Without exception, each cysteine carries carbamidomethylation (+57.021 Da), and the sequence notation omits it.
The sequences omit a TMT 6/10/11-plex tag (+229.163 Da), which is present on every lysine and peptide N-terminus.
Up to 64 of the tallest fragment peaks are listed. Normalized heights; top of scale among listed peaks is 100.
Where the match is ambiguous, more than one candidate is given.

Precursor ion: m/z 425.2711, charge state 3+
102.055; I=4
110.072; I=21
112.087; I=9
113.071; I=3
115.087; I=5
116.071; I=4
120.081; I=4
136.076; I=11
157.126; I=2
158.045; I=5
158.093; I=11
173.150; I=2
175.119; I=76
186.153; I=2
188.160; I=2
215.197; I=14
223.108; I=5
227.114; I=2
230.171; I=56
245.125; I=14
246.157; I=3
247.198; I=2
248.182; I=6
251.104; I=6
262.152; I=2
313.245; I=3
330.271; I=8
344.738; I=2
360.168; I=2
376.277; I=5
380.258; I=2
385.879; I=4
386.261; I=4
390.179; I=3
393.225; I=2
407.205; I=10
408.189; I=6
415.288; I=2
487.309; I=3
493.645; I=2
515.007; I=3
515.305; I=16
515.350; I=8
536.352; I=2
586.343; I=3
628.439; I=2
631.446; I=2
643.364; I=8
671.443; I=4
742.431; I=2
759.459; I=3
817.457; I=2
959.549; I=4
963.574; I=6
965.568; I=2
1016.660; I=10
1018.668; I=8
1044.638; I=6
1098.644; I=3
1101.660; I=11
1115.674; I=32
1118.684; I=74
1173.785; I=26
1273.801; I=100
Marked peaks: 175.119 -> y1 +R, 631.446 -> y3 +VK, 380.258 -> y5++ +GA, 386.261 -> b2 +VG, 515.305 -> b3 +E, 643.364 -> b5 +GA, 742.431 -> b6 +V, 158.093 -> y1-NH3, 515.350 -> y2-NH3, 487.309 -> a3, 1273.801 -> precursor, 102.055 -> immonium E, 112.087 -> immonium R-NH3, 230.171 -> intact tag
Leading candidate: VGEGAVKR, 0.75; alternatively VGEAGVKR, 0.20

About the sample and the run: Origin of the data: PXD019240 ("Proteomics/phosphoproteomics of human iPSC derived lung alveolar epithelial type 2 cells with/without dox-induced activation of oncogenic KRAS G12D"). This one is from Homo sapiens. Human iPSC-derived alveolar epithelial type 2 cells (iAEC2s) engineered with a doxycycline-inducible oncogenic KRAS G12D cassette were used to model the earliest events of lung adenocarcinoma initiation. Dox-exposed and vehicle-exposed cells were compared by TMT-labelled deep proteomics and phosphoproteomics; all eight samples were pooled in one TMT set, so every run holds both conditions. Peptides were generated by digestion with trypsin. Tandem mass spectra were obtained on Q Exactive HF-X. Peaks come from MaxQuant's processed lists, in which most multiply charged fragments are given as 1+.